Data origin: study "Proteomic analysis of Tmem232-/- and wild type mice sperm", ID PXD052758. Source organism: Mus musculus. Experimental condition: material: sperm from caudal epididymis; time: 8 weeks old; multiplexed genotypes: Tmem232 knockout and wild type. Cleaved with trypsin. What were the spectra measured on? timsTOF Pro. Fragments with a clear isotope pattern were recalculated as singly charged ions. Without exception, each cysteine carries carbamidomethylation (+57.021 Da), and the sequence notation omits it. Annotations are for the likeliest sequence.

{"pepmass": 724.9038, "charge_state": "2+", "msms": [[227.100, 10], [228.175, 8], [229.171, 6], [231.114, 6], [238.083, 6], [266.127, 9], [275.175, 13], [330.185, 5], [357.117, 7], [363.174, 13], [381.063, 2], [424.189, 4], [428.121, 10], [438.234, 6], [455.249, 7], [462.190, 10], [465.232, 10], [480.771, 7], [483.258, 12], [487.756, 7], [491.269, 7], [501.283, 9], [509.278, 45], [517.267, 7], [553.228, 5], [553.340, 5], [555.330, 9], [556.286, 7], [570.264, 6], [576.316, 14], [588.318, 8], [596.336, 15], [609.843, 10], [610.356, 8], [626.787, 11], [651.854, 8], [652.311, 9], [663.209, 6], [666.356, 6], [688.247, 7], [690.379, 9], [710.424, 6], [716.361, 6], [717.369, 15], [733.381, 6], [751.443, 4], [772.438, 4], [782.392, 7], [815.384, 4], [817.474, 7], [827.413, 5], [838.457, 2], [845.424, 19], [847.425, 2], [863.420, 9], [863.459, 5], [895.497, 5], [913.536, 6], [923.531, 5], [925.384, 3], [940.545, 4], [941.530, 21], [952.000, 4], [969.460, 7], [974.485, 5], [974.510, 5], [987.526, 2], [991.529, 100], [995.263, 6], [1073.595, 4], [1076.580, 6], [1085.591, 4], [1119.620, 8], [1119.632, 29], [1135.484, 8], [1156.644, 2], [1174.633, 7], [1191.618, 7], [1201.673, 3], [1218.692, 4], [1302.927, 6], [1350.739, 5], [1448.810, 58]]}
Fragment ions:
275.18  y2 +QK
509.28  y4 +PH
991.53  y9
1119.63  y10 +K
1218.69  y11 +V
609.84  y11^2
231.11  b2 +VM
330.19  b3 +V
555.33  b5 +KP
940.55  b9
1174.63  b11 +PH
651.85  b12^2 +Q
491.27  y4-18
974.51  y9-17
487.76  y9-17^2
1201.67  y11-17
666.36  y12-18^2
1156.64  b11-18
363.17  int(QPH)
483.26  int(PGSIQ)
Call: VMVKPGSIQPHQK
Conf.: 99%
Mods: none; Theoretical neutral mass: 1447.7970 Da; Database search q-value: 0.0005; Source protein: Elongation factor Tu, mitochondrial (Tufm, Q8BFR5); Residues: 339-351; Measured neutral mass: 1447.793 Da; Termini: one end was not made by the enzyme; Order taken from the database: V1-M2, G6-Q9, P10-H11